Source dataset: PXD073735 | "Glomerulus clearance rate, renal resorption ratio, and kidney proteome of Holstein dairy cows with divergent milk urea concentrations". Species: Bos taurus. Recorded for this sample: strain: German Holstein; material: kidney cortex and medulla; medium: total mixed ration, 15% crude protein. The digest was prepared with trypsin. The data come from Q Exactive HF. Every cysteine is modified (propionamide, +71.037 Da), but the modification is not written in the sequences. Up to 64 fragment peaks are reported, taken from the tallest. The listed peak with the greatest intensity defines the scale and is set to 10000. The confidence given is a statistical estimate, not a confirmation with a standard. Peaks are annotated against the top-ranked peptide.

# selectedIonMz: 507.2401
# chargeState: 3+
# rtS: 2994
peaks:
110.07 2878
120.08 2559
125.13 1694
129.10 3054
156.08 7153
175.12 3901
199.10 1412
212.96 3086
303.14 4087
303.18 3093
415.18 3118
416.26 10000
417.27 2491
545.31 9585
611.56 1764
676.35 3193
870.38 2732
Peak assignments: y1 at 175.12, y2 at 303.18, y3 at 416.26, y4 at 545.31, y5 at 676.35, b4 at 415.18
Putative peptide: IGDELDSNMELQR
Reliability: 99%
Also possible: none found
Matched intensity: 50%
Protein match: Apoptosis regulator BAX (BAX, O02703)
Protein positions: 66-78
Taxon: Bos taurus
Neutral mass: 1518.698 Da